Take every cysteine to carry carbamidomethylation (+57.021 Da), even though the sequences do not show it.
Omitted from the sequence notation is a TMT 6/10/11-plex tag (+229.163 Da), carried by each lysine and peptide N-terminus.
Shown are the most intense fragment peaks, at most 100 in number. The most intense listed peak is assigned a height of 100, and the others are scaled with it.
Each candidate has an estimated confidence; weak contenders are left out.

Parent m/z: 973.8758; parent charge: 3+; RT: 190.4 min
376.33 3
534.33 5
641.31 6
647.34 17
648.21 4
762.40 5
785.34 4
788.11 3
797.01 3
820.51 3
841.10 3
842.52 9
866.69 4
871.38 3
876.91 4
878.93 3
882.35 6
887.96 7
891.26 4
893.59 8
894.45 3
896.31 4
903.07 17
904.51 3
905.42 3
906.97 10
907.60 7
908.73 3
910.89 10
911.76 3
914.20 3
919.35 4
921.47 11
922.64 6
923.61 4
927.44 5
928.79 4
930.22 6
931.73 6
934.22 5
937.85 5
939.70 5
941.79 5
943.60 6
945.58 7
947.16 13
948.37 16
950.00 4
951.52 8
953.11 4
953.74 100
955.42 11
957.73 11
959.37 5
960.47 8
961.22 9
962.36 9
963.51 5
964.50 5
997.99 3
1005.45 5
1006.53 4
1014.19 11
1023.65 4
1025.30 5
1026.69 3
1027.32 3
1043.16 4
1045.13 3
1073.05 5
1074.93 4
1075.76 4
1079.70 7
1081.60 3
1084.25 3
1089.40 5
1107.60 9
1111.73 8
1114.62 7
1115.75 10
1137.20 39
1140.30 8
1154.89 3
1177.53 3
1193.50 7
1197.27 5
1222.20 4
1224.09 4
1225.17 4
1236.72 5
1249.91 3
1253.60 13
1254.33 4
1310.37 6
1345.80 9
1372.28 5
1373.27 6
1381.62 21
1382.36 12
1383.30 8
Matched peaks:
376.33 → y1
534.33 → y3
647.34 → y4
762.40 → y5
893.59 → y6
1107.60 → y8
1236.72 → y9
903.07 → y12²⁺
1140.30 → y17²⁺
1253.60 → y20²⁺
641.31 → b5
785.34 → b7
955.42 → b9
1115.75 → b10
906.97 → b14²⁺
957.73 → b15²⁺
1014.19 → b16²⁺
1137.20 → b18²⁺
842.52 → b8 or b13²⁺
648.21 → y4 iso1
894.45 → y6 iso1
Leading candidate: ALGGLGSGICPNKETLMDLGTK (99%)
Modifications: only the fixed ones
Intensity explained: 28%
Cleavages seen: 13 of 21
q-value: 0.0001
Protein: Carbamoyl-phosphate synthase [ammonia], mitochondrial (Cps1, P07756)
Residues: 591-612
Protein's organism: Rattus norvegicus
Peptide ends: one end was not made by the enzyme

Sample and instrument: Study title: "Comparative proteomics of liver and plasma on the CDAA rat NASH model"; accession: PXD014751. Source organism: Rattus norvegicus. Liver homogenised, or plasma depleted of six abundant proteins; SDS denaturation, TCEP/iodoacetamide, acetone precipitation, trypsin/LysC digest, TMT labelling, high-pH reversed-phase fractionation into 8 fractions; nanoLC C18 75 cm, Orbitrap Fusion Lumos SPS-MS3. Conditions of this sample: strain: Han Wistar (RjHan:WI); time: 12 weeks on diet; diet: CDAA and CSAA animals mixed in one TMT plex. The peptides come from proteins digested with trypsin. Instrument: Orbitrap Fusion Lumos (fragmentation by CID). MS2 resolution: low (0.5 m/z tolerance).